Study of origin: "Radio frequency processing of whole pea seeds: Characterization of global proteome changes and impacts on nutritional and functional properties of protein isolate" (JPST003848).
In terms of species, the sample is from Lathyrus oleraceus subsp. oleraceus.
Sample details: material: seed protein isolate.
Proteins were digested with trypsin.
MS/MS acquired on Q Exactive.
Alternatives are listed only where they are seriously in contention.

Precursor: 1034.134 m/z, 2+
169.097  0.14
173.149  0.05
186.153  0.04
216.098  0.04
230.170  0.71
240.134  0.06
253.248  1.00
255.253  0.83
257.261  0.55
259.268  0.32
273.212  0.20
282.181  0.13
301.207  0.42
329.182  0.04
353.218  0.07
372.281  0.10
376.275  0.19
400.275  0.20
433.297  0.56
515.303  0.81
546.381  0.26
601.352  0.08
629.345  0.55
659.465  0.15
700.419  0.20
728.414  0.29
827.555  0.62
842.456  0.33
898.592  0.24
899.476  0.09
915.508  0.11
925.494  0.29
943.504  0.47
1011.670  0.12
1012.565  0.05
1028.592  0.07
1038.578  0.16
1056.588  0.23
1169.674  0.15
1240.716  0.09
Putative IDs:
1. [TMT6plex]-AVDNVNTIIAPALIGK[TMT6plex] [0.99]
Mods: a TMT 6/10/11-plex tag on the N-terminus and a TMT 6/10/11-plex tag on K16; Chemical formula: C88[13C]8H165N21[15N]2O26; Intensity explained: 73%; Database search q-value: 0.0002; Protein's organism: Pisum sativum; Precursor neutral mass: 2066.253 Da
Peak annotations:
* 169.097 = int(AP)
* 216.098 = int(NT)
* 230.170 = whole tag
* 240.134 = int(APA)
* 273.212 = a1
* 282.181 = int(IAP)
* 301.207 = b1
* 329.182 = int(NTI)
* 353.218 = int(IAPA)
* 372.281 = a2
* 376.275 = y1
* 400.275 = b2
* 433.297 = y2
* 515.303 = b3
* 546.381 = y3
* 601.352 = a4
* 629.345 = b4
* 659.465 = y4
* 700.419 = a5
* 728.414 = b5
* 827.555 = y6
* 842.456 = b6
* 898.592 = y7
* 915.508 = a7
* 925.494 = b7-H2O
* 943.504 = b7
* 1011.670 = y8
* 1028.592 = a8
* 1038.578 = b8-H2O
* 1056.588 = b8
* 1169.674 = b9
* 1240.716 = b10